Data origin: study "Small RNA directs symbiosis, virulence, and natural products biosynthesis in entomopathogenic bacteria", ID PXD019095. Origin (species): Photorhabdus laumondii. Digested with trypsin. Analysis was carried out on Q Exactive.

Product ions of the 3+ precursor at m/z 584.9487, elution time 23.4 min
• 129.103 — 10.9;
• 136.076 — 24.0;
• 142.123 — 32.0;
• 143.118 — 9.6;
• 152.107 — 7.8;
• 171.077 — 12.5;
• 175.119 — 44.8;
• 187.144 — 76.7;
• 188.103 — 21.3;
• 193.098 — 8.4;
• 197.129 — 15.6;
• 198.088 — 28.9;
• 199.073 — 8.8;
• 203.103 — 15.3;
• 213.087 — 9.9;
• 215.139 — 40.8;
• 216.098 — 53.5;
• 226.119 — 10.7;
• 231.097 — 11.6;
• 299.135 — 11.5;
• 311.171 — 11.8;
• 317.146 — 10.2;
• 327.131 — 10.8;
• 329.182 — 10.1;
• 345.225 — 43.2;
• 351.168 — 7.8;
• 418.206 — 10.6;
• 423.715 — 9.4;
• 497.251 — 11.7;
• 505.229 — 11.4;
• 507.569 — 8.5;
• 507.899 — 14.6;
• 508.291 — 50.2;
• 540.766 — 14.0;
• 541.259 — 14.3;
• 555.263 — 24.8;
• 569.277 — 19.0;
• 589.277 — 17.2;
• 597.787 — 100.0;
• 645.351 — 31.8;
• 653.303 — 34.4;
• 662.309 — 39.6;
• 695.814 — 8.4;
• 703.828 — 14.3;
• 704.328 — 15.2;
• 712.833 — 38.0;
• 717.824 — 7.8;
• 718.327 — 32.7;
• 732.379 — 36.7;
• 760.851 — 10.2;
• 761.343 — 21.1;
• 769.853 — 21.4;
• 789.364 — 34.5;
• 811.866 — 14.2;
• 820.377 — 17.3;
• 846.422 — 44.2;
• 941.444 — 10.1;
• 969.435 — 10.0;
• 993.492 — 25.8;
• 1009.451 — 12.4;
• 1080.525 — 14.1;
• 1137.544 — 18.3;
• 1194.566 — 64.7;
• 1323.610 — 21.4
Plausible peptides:
1. ITNTEGGSFNSHYGIR: 0.99
Molecular formula: C75H113N23O26; Calculated monoisotopic mass: 1751.8227 Da; Error: +0.9 ppm; Bond coverage: 14 of 15; Organism: Photorhabdus laumondii; Measured neutral mass: 1751.824 Da; Residues whose order the peaks leave open: G14-I15
Annotated peaks:
- imm. Y, 136.08
- y1, 175.12
- a2, 187.14
- internal-TN-CO, 188.10
- b2-H2O, 197.13
- internal-TN-H2O, 198.09
- internal-TE-CO, 203.10
- internal-TE-H2O, 213.09
- b2, 215.14
- internal-TN, 216.10
- internal-TE, 231.10
- internal-TNT-H2O, 299.14
- b3-H2O, 311.17
- internal-TNT, 317.15
- b3, 329.18
- y3, 345.23
- y7++, 423.72
- y8++, 497.25
- y4, 508.29
- y9++, 540.77
- b5-H2O, 541.26
- y10++, 569.28
- y11-NH3++, 589.28
- y11++, 597.79
- y5, 645.35
- y12-H2O++, 653.30
- y12++, 662.31
- y13-H2O++, 703.83
- y13-H2O++ M+1, 704.33
- y13++, 712.83
- y6, 732.38
- y14-H2O++, 760.85
- y14-NH3++, 761.34
- y14++, 769.85
- y15-NH3++, 811.87
- y15++, 820.38
- y7, 846.42
- y8, 993.49
- y9, 1080.53
- y10, 1137.54
- y11, 1194.57
- y12, 1323.61